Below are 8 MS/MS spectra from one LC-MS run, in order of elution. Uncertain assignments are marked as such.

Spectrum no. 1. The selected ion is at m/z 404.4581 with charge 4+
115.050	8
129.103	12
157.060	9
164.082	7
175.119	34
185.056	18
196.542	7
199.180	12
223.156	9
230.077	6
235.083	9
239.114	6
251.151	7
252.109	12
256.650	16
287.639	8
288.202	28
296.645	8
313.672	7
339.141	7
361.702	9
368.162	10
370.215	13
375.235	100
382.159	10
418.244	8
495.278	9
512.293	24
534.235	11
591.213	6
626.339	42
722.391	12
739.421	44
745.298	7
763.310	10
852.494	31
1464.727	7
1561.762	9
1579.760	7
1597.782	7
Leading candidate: NN[+0.9840]HTGTHILNHSLR (60%); else N[+0.9840]NHTGTHILNHSLR (35%)
Peak annotations (first sequence): 175.119 [y1], 223.156 [internal HI-CO], 230.077 [b2], 239.114 [internal HT], 251.151 [internal HI], 252.109 [internal NH], 256.650 [y4^2], 288.202 [y2], 313.672 [y5^2], 339.141 [a3], 361.702 [y6-NH3^2], 370.215 [y6^2], 375.235 [y3], 382.159 [b7^2], 418.244 [y7-NH3^2], 512.293 [y4], 626.339 [y5], 722.391 [y6-NH3], 739.421 [y6], 745.298 [b7-H2O], 763.310 [b7]

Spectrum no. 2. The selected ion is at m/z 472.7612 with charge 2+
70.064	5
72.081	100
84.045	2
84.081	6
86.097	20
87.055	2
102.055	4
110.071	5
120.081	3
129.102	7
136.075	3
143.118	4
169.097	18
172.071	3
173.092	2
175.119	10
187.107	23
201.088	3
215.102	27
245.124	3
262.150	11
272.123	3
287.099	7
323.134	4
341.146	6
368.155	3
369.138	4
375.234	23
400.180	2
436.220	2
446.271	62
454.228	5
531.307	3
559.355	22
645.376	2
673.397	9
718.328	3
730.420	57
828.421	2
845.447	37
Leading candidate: VN[+0.9840]GNLALSR (99%)
Peak annotations: 72.081 [imm. V], 86.097 [imm. L/I], 87.055 [imm. N], 172.071 [internal GN], 175.119 [y1], 187.107 [a2], 215.102 [b2], 245.124 [y2-NH3], 262.150 [y2], 272.123 [b3], 287.099 [internal N[+0.9840]GN], 368.155 [b4-H2O], 369.138 [b4-NH3], 375.234 [y3], 400.180 [internal N[+0.9840]GNL], 446.271 [y4], 559.355 [y5], 673.397 [y6], 730.420 [y7], 828.421 [y8-NH3], 845.447 [y8]

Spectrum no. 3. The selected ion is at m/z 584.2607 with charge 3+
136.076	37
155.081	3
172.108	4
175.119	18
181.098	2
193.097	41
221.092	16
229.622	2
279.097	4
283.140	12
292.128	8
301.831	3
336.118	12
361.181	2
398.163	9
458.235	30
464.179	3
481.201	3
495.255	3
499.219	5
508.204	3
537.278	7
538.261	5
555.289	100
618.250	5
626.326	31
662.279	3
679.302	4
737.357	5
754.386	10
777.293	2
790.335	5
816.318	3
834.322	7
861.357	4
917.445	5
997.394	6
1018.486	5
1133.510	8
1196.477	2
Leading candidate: GYDPGQN[+0.9840]TYQAPPADR (98%)
Peak annotations: 136.076 [imm. Y], 155.081 [internal PG], 175.119 [y1], 181.098 [y3^2], 193.097 [a2], 221.092 [b2], 229.622 [y4^2], 279.097 [internal YD], 283.140 [internal PGQ], 292.128 [internal YQ], 336.118 [b3], 361.181 [y3], 398.163 [internal DPGQ], 458.235 [y4], 508.204 [internal QN[+0.9840]TY], 537.278 [y5-H2O], 538.261 [y5-NH3], 555.289 [y5], 618.250 [b6], 626.326 [y6], 662.279 [internal PGQN[+0.9840]TY], 737.357 [y7-NH3], 754.386 [y7], 816.318 [b8-H2O], 834.322 [b8], 917.445 [y8], 997.394 [b9], 1018.486 [y9], 1133.510 [y10], 1196.477 [b11]

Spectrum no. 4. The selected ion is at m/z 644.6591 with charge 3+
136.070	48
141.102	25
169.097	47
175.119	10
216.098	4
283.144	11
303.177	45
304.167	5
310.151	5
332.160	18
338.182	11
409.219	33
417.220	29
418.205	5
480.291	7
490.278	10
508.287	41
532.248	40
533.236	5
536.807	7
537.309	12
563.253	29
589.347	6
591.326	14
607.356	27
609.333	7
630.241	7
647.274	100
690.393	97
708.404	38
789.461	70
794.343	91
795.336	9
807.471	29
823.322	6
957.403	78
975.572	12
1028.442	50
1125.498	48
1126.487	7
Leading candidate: VTHAVVTVPAYFN[+0.9840]DNQR (80%); else VTHAVVTVPAYFNDN[+0.9840]QR (15%)
Peak annotations (first sequence): 141.102 [internal PA-CO], 169.097 [internal PA], 175.119 [y1], 303.177 [y2], 310.151 [internal THA], 332.160 [internal PAY], 338.182 [b3], 409.219 [b4], 417.220 [y3], 480.291 [a5], 490.278 [b5-H2O], 508.287 [b5], 532.248 [y4], 563.253 [y9^2], 589.347 [b6-H2O], 607.356 [b6], 630.241 [y5-NH3], 647.274 [y5], 690.393 [b7-H2O], 708.404 [b7], 789.461 [b8-H2O], 794.343 [y6], 807.471 [b8], 957.403 [y7], 1028.442 [y8], 1125.498 [y9]

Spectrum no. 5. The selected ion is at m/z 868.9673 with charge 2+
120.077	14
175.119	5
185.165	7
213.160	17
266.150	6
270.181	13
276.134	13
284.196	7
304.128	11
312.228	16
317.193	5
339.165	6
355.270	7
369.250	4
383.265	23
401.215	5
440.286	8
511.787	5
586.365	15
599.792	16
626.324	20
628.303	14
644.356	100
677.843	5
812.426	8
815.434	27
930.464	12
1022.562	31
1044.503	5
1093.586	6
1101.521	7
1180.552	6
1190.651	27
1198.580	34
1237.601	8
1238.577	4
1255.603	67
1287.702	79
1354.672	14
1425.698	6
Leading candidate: VLVAVGPGNN[+0.9840]GGDGLVAAR (99%)
Peak annotations: 175.119 [y1], 185.165 [a2], 213.160 [b2], 270.181 [internal VAV], 284.196 [internal LVA], 312.228 [b3], 317.193 [y3], 355.270 [a4], 383.265 [b4], 586.365 [y6], 599.792 [y13^2], 628.303 [y14^2], 677.843 [y15^2], 815.434 [y9], 930.464 [y10], 1044.503 [y11], 1101.521 [y12], 1198.580 [y13], 1237.601 [y14-H2O], 1238.577 [y14-NH3], 1255.603 [y14], 1354.672 [y15], 1425.698 [y16]

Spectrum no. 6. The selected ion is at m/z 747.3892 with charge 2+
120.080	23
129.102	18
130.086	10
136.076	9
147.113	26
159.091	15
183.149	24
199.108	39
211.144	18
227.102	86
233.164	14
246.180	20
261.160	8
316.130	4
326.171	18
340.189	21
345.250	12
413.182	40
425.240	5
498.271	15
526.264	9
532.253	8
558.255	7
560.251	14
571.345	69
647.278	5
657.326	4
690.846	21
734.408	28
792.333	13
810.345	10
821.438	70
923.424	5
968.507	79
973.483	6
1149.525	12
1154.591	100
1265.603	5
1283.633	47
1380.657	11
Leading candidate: IPEWFSYPEVVK (99%)
Peak annotations: 120.080 [imm. F], 129.102 [y1-H2O], 130.086 [y1-NH3], 136.076 [imm. Y], 147.113 [y1], 159.091 [imm. W], 183.149 [a2], 199.108 [internal PE-CO], 211.144 [b2], 227.102 [internal PE], 246.180 [y2], 316.130 [internal EW], 326.171 [internal PEV], 340.189 [b3], 345.250 [y3], 413.182 [internal PEW], 425.240 [internal PEVV], 498.271 [a4], 526.264 [b4], 560.251 [internal PEWF], 571.345 [y5], 647.278 [internal PEWFS], 690.846 [y11^2], 734.408 [y6], 810.345 [internal PEWFSY], 821.438 [y7], 923.424 [b7], 968.507 [y8], 1149.525 [b9], 1154.591 [y9], 1265.603 [y10-H2O], 1283.633 [y10]

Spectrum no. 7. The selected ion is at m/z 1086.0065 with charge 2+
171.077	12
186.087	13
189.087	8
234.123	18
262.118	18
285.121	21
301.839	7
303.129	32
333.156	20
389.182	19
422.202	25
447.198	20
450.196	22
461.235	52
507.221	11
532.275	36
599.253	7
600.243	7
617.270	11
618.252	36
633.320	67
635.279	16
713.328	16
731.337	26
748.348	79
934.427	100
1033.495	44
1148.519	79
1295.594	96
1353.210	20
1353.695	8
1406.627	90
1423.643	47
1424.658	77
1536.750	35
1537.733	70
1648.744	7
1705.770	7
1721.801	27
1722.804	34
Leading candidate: STNFGQIQFDVWDTAGQEK (99%)
Peak annotations: 171.077 [b2-H2O], 186.087 [internal GQ], 189.087 [b2], 234.123 [internal NF-CO], 262.118 [internal NF], 285.121 [b3-H2O], 303.129 [b3], 333.156 [internal FGQ], 422.202 [a4], 447.198 [internal NFGQ], 450.196 [b4], 461.235 [y4], 507.221 [b5], 532.275 [y5], 617.270 [b6-H2O], 618.252 [b6-NH3], 633.320 [y6], 635.279 [b6], 731.337 [b7-NH3], 934.427 [y8], 1033.495 [y9], 1148.519 [y10], 1295.594 [y11], 1406.627 [b12-NH3], 1423.643 [b12], 1424.658 [b12+i], 1536.750 [y13], 1721.801 [y15], 1722.804 [y15+i]

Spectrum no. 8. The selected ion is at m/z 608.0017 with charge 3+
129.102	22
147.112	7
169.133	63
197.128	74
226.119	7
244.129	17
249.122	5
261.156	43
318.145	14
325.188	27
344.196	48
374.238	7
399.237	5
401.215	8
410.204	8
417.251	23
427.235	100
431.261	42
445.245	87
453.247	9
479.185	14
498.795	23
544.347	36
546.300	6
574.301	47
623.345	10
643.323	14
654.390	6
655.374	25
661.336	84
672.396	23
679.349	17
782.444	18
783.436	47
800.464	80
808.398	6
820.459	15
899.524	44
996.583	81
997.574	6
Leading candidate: [+26.0157]-LGFTFSFPVQQLGINK (90%)
Peak annotations: 129.102 [y1-H2O], 147.112 [y1], 169.133 [a2], 197.128 [b2], 244.129 [y2-NH3], 249.122 [internal FT], 261.156 [y2], 325.188 [internal PVQ], 344.196 [b3], 374.238 [y3], 417.251 [a4], 427.235 [b4-H2O], 431.261 [y4], 445.245 [b4], 453.247 [internal PVQQ], 498.795 [y9^2], 544.347 [y5], 574.301 [b5-H2O], 655.374 [y6-NH3], 661.336 [b6-H2O], 672.396 [y6], 679.349 [b6], 783.436 [y7-NH3], 800.464 [y7], 808.398 [b7-H2O], 899.524 [y8], 996.583 [y9]

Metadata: Origin (species): Sordaria macrospora. Sample details: strain: R19027 (wild type); genotype: wild type; genome: PRJNA391581; material: mycelium; time: 7 days; medium: BMM liquid medium; method: trypsin digestion, pH 8. The sample was digested using trypsin.